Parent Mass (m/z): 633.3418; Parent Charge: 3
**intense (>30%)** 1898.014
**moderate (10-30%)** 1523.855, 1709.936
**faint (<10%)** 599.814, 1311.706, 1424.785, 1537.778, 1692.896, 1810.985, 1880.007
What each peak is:
mz,ion
599.814,y9 2+
1311.706,y10 +L
1424.785,y11 +I
1523.855,y12 +V
1709.936,y13 +W
1810.985,y14 +T
1537.778,b12
1692.896,y13-NH3
1898.014,parent
Sequence: STWVILHHK(cm)VYDLTK - 0.65; else none of these - 0.35

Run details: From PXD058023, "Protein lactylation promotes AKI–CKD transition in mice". Material from Mus musculus was analysed. Conditions of this sample: material: kidney. Proteolytic enzyme: trypsin. Instrument of acquisition: timsTOF Pro. Fragment peaks have been charge-reduced to 1+ wherever their charge could be determined.